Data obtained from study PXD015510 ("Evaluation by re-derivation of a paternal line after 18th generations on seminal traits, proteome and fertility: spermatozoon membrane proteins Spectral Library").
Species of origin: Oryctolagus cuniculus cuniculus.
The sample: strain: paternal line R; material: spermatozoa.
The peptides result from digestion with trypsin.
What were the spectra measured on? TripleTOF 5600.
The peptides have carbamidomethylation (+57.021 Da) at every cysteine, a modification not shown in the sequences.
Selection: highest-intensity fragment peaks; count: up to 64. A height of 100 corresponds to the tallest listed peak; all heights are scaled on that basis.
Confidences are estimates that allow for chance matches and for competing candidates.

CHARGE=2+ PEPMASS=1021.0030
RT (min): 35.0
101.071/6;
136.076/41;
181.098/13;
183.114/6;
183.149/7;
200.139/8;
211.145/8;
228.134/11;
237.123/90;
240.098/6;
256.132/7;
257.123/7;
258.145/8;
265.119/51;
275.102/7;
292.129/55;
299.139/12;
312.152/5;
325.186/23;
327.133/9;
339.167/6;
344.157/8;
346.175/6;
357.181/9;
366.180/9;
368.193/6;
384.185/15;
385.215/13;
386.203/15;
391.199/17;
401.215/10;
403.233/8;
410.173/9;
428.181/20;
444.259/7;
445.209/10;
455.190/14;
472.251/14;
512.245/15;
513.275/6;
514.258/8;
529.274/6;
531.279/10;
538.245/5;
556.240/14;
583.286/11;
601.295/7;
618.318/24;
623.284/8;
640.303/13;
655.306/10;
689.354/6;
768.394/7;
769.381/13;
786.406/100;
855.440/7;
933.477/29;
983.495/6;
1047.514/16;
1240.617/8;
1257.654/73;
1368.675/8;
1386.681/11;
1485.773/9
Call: TYYQVEPLNFPASQQQK
Confidence in the match: 0.99
Intensity explained: 85%
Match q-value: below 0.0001
Protein: Beta-hexosaminidase (HEXB, G1SNQ8)
Taxon: Oryctolagus cuniculus
Assignments:
ion	m/z
immonium Q	101.07
immonium Y	136.08
internal-PL-CO	183.15
internal-QV-CO	200.14
internal-PL	211.15
internal-QV	228.13
a2	237.12
internal-QQ	257.12
y2-NH3	258.15
b2	265.12
internal-YQ	292.13
internal-YY-CO	299.14
internal-PLN	325.19
internal-YY	327.13
internal-SQQ	344.16
internal-PASQ	384.19
y3-H2O	385.22
y3-NH3	386.20
internal-YQV	391.20
y3	403.23
b3-H2O	410.17
b3	428.18
internal-YYQ	455.19
internal-PLNF	472.25
internal-PASQQ	512.25
y4-H2O	513.28
y4-NH3	514.26
y4	531.28
b4	556.24
y5-NH3	601.30
y5	618.32
internal-PASQQQ	640.30
b5	655.31
y6	689.35
y7-H2O	768.39
y7-NH3	769.38
y7	786.41
y8	933.48
y9	1047.51
y11-NH3	1240.62
y11	1257.65
y12-H2O	1368.68
y12	1386.68
y13	1485.77